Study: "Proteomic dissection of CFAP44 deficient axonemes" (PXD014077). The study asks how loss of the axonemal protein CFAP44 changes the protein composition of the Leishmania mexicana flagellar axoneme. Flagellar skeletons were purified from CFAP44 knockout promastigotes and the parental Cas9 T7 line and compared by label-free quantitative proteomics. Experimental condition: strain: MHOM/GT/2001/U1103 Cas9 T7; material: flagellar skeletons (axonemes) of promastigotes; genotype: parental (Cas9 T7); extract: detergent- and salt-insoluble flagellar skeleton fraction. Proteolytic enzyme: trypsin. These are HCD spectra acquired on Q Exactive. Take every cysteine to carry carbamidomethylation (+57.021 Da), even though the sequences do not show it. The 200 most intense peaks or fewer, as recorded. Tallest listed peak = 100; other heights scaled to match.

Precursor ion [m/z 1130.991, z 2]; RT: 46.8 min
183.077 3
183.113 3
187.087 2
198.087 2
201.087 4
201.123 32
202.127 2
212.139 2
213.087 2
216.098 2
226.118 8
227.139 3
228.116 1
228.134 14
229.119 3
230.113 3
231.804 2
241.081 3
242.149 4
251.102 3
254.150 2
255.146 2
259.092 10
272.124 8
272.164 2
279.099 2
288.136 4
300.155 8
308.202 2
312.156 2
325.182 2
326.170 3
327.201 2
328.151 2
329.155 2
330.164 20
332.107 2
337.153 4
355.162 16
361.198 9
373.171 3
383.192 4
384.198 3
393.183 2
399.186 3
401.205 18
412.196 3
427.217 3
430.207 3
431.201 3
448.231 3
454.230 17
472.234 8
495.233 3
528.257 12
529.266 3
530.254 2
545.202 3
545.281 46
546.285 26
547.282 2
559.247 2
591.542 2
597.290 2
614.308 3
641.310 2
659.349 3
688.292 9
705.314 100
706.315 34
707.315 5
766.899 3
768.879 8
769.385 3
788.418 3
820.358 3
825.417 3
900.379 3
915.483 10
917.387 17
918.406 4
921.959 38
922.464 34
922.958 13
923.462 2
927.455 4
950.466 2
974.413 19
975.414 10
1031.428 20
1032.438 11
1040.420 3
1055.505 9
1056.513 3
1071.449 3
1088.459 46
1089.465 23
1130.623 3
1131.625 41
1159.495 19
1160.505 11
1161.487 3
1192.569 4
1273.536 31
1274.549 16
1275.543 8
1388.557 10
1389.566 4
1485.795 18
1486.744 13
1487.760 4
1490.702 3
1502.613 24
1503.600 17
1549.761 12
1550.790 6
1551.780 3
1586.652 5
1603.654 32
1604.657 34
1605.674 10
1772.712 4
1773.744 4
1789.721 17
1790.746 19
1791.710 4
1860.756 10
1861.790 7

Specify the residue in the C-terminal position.
R = arginine.

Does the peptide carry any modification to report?
Modifications to report: none.

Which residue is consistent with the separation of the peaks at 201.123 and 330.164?
The gap comes to 129.041. The residue that fits is glutamate (E), residue mass 129.043.

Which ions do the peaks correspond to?
361.20 y2, 448.23 y3, 545.28 y4, 705.31 y5, 917.39 y7, 974.41 y8, 1031.43 y9, 1088.46 y10, 1159.50 y11, 1273.54 y12, 1388.56 y13, 1502.61 y14, 1603.65 y15, 1789.72 y16, 1860.76 y17, 201.12 b2, 330.16 b3, 401.21 b4, 472.23 b5, 431.20 y3-NH3, 528.26 y4-NH3, 688.29 y5-NH3, 900.38 y7-NH3, 1071.45 y10-NH3, 1586.65 y15-NH3, 1772.71 y16-NH3, 183.11 b2-H2O, 312.16 b3-H2O, 383.19 b4-H2O, 454.23 b5-H2O, 183.08 int EA-H2O, 198.09 int TN-H2O, 201.09 int EA, 213.09 int PD, 216.10 int TN, 229.12 int VE, 272.12 int EAA, 288.14 int WT, 300.16 int VEA, 430.21 int AAWT, 202.13 b2 13C, 529.27 y4-NH3 13C, 546.29 y4 13C, 706.32 y5 13C, 707.32 y5 13C2, 975.41 y8 13C, 1032.44 y9 13C, 1089.47 y10 13C, 1160.51 y11 13C, 1274.55 y12 13C, 1275.54 y12 13C2, 1389.57 y13 13C, 1604.66 y15 13C

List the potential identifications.
#1 TVEAAWTNDNAGGGPDCPSWR	0.99

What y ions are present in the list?
y2, y3, y4, y5, y7, y8, y9, y10, y11, y12, y13, y14, y15, y16 and y17.

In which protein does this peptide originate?
Calpain (LMXM_21_0120, E9AUX8), residues 344 to 364.

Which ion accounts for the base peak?
That's y5 at m/z 705.314, in other words the last 5 residues (CPSWR), charge 1+.